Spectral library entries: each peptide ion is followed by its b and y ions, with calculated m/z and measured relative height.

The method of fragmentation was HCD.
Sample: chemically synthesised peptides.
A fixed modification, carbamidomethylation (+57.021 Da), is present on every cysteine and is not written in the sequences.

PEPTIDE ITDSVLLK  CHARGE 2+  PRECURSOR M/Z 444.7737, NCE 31
775.456/100 = y7, 674.408/62 = y6, 260.197/27 = y2, 373.281/24 = y3, 559.381/24 = y5, 215.139/17 = b2, 516.266/15 = b5, 147.113/13 = y1, 472.349/5 = y4, 629.350/4 = b6,
417.198/2 = b4, 330.166/2 = b3, 388.232/1 = y7++

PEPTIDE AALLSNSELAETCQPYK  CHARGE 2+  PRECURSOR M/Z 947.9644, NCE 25
256.166/100 = b3, 1526.679/96 = y13, 996.445/95 = y8, 407.229/70 = y3, 1109.530/64 = y9, 925.408/63 = y7, 796.366/52 = y6, 1325.604/42 = y11, 1439.647/38 = y12, 1238.572/37 = y10,
369.250/29 = b4, 695.318/21 = y5, 899.483/19 = b9, 786.399/17 = b8, 820.385/15 = y14++, 535.287/15 = y4, 456.282/15 = b5, 1639.763/15 = y14, 876.927/14 = y15++, 970.520/12 = b10,
1099.563/12 = b11, 657.357/10 = b7, 1488.700/9 = b14, 147.113/8 = y1, 570.325/8 = b6, 763.843/6 = y13++, 1200.611/5 = b12, 143.081/5 = b2, 310.176/3 = y2, 1360.641/3 = b13,
1752.847/1 = y15

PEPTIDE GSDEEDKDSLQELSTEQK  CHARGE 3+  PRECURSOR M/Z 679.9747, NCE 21
592.294/100 = y5, 834.420/89 = y7, 667.273/68 = b12++, 705.378/68 = y6, 602.752/51 = b11++, 825.397/50 = y14++, 962.479/38 = y8, 481.743/36 = y8++, 723.815/32 = b13++, 505.262/29 = y4,
1076.438/29 = b10, 760.876/22 = y13++, 703.362/17 = y12++, 947.432/17 = y16++, 538.723/16 = b10++, 147.113/14 = y1, 518.173/14 = b5, 389.130/13 = b4, 275.171/12 = y2, 417.714/9 = y7++,
145.061/9 = b2

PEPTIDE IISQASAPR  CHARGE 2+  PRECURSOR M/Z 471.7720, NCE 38
716.369/100 = y7, 501.278/33 = y5, 430.241/18 = y4, 829.453/11 = y8, 227.175/11 = b2, 629.337/11 = y6, 272.172/10 = y2, 343.209/5 = y3, 175.119/4 = y1, 314.207/1 = b3,
215.624/1 = y4++, 315.172/1 = y6++

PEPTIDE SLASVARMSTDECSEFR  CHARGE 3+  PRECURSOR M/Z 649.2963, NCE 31
873.383/100 = y15++, 837.864/41 = y14++, 201.123/29 = b2, 744.814/15 = y12++, 794.348/13 = y13++, 322.187/8 = y2, 827.335/6 = y6, 698.293/6 = y5, 272.160/6 = b3, 538.262/4 = y4,
359.193/4 = b4, 175.119/3 = y1, 709.295/2 = y11++, 942.362/1 = y7, 1130.442/1 = y9, 929.925/1 = y16++

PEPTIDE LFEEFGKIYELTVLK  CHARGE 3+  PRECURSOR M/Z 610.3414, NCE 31
784.932/100 = y13++, 858.466/58 = y14++, 261.160/33 = b2, 720.411/27 = y12++, 655.890/25 = y11++, 865.503/22 = y7, 260.197/18 = y2, 978.587/14 = y8, 147.113/13 = y1, 702.440/10 = y6,
573.397/10 = y5, 582.355/8 = y10++, 460.313/8 = y4, 1163.703/7 = y10, 359.265/6 = y3, 390.202/6 = b3, 851.430/5 = b7, 553.845/4 = y9++, 964.514/3 = b8, 519.245/3 = b4,
433.255/2 = y7++, 1106.682/2 = y9

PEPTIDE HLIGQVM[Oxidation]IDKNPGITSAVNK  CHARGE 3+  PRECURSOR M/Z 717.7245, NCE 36
251.150/100 = b2, 886.499/74 = y9, 261.156/48 = y2, 648.383/37 = b6, 549.314/29 = b5, 147.113/28 = y1, 619.341/25 = y6, 518.293/19 = y5, 795.418/17 = b7, 364.234/16 = b3,
789.446/14 = y8, 1000.542/14 = y10, 710.374/8 = b13++, 1023.529/8 = b9, 431.261/7 = y4, 443.753/7 = y9++, 732.425/6 = y7, 908.502/5 = b8, 360.224/4 = y3

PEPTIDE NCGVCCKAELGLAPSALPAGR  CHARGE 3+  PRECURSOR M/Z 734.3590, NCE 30
768.436/100 = y8, 384.722/30 = y8++, 400.230/21 = y4, 839.473/17 = y9, 671.383/14 = y7, 275.081/12 = b2, 625.260/9 = b11++, 584.352/8 = y6, 1009.579/8 = y11, 431.171/6 = b4,
332.102/6 = b3, 1249.512/5 = b11, 513.314/5 = y5, 1433.633/5 = b13, 1079.407/4 = b9, 681.802/4 = b12++, 717.320/3 = b13++, 420.240/3 = y9++, 540.207/3 = b9++, 175.119/3 = y1,
952.557/3 = y10, 963.998/2 = y19++, 885.953/2 = y17++, 1362.596/2 = b12, 1122.663/2 = y12, 751.232/2 = b6, 591.201/2 = b5, 596.749/1 = b10++, 475.686/1 = b8++, 805.938/1 = y16++,
232.140/1 = y2

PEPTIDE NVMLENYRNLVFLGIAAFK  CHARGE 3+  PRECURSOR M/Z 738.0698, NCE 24
1000.045/100 = y17++, 934.525/35 = y16++, 214.119/31 = b2, 866.513/22 = y8, 877.983/20 = y15++, 701.329/14 = b6, 624.314/14 = b10++, 567.772/12 = b9++, 606.361/11 = y6, 345.159/11 = b3,
965.582/8 = y9, 458.243/7 = b4

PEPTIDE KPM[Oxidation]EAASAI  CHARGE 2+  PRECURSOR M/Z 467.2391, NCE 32
132.102/100 = y1, 802.376/57 = b8, 731.339/49 = b7, 203.139/30 = y2, 644.307/26 = b6, 573.270/15 = b5, 502.233/7 = b4, 226.155/5 = b2, 366.173/3 = b7++, 287.139/3 = b5++,
373.190/2 = b3, 290.171/2 = y3, 322.657/1 = b6++

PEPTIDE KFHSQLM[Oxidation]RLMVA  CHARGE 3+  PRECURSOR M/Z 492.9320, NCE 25
644.836/100 = b10++, 694.370/43 = b11++, 189.123/23 = y2, 579.316/21 = b9++, 736.384/10 = y6, 320.164/8 = y3, 371.206/8 = b6++, 314.664/7 = b5++, 522.774/5 = b8++, 674.847/4 = y11++,
849.469/4 = y7, 601.313/3 = y10++, 741.404/3 = b6, 628.320/3 = b5, 589.349/2 = y5, 444.723/2 = b7++, 276.171/2 = b2

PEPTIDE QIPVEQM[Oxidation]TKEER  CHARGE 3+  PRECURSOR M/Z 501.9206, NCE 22
631.806/100 = y10++, 242.150/12 = b2, 533.745/4 = y8++, 583.280/3 = y9++, 469.224/2 = y7++, 304.162/1 = y2, 600.800/1 = b10++, 688.348/1 = y11++, 175.119/1 = y1, 1066.483/1 = y8,
405.195/1 = y6++, 433.204/1 = y3, 662.347/1 = y5, 937.441/1 = y7, 809.382/1 = y6, 665.321/1 = b11++

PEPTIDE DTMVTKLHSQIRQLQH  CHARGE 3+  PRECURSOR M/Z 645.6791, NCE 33
156.077/100 = y1, 744.923/25 = y12++, 217.082/17 = b2, 794.458/16 = y13++, 794.463/16 = y6, 573.810/12 = y9++, 859.978/11 = y14++, 890.480/10 = b15++, 348.122/9 = b3, 630.352/9 = y10++,
694.399/9 = y11++, 1009.554/7 = y8, 505.281/5 = y8++, 447.191/4 = b4, 1146.613/4 = y9, 681.379/3 = y5, 826.451/3 = b14++, 548.238/2 = b5, 789.417/2 = b7, 284.135/2 = y2,
525.278/1 = y4